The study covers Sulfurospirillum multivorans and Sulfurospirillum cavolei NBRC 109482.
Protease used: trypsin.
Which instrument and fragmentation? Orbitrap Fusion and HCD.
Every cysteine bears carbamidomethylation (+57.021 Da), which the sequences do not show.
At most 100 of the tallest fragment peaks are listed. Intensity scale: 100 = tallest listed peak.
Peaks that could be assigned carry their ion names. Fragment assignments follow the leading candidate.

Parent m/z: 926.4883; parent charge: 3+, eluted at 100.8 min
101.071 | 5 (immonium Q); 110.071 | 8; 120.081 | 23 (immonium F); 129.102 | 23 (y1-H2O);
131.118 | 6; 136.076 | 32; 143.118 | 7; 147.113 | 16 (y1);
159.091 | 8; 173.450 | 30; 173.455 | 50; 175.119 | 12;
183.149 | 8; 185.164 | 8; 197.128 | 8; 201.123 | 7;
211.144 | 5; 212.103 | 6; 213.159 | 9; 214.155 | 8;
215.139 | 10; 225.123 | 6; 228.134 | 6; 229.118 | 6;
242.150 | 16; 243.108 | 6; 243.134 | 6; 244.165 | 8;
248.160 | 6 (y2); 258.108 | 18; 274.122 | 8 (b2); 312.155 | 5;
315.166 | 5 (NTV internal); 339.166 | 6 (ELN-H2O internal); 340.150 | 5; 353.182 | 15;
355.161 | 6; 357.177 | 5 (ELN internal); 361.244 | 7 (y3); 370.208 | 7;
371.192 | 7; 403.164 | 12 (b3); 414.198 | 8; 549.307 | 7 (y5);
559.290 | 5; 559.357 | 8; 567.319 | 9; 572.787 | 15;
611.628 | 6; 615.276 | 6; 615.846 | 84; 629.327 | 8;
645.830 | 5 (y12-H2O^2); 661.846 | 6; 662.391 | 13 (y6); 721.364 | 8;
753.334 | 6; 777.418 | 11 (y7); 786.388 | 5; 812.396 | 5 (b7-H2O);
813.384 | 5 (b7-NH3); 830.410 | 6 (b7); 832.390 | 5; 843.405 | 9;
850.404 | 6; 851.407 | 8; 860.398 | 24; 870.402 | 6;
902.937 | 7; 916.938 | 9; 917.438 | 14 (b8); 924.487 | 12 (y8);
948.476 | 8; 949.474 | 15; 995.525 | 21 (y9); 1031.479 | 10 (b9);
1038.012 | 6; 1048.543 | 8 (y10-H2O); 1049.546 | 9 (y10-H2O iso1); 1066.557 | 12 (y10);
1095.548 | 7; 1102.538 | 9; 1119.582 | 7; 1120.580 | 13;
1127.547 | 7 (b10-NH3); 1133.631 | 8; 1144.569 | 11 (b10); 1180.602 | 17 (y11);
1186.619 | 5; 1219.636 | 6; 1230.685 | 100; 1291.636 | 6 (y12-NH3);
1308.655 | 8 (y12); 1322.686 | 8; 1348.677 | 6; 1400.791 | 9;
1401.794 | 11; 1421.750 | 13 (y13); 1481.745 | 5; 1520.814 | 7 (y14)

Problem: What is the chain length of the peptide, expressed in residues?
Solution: 25 residues in total.

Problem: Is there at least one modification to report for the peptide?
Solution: Modifications to report: none.

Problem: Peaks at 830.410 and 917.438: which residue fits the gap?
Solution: With a residue mass of 87.032, serine (S) matches the gap of 87.028.

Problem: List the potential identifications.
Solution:
* LCELNTVSNILVIQNAAFDLGMLTK (prob. 0.99)
Another precursor seems to contribute: FPSADEIHVVSSTYEGLLQEVGIPPNSYIAIVTR, charge 4, m/z 926.23; its peaks: 175.119 = y1, 559.357 = y5, 1095.548 = b10, 1133.631 = y10, 1230.685 = y11, 1400.791 = y13